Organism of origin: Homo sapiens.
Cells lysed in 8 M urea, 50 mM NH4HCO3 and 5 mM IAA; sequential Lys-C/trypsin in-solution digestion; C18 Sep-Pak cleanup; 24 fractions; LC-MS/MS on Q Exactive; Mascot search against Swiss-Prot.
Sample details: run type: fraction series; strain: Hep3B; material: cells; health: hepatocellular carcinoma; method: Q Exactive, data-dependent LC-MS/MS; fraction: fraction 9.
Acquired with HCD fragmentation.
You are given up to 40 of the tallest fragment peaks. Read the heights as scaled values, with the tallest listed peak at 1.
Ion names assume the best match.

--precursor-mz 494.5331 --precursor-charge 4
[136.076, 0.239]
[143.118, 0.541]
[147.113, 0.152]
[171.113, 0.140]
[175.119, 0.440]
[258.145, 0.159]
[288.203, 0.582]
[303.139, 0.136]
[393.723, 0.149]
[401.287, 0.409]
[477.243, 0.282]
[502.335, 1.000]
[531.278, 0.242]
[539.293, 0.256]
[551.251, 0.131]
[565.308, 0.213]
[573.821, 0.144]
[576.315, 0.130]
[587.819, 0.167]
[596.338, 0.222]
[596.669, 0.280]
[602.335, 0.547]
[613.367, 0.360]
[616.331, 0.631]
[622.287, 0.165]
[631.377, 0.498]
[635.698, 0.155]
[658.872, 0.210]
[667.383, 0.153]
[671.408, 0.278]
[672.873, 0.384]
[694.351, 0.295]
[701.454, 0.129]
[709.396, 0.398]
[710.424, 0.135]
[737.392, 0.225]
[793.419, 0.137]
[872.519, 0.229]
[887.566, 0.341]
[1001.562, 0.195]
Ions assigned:
m/z 143.118: a2
m/z 171.113: b2
m/z 175.119: y1
m/z 288.203: y2
m/z 401.287: y3
m/z 502.335: y4
m/z 602.335: y16^3+
m/z 613.367: y5-H2O
m/z 616.331: b12^2+
m/z 631.377: y5
m/z 672.873: b13^2+
m/z 709.396: b7
m/z 737.392: b14^2+
m/z 872.519: y8
m/z 1001.562: y9
Assignment: AVGRPLDKHEGALETLLR 99%
Formula: C86H147N27O26; Calculated monoisotopic mass: 1974.1011 Da; Mass error: +1.1 ppm; Matched intensity: 57%; Bonds covered: 10 of 17; Source protein: Programmed cell death 6-interacting protein (PDCD6IP, Q8WUM4); Location: 53-70; Species: Homo sapiens; Observed mass: 1974.103 Da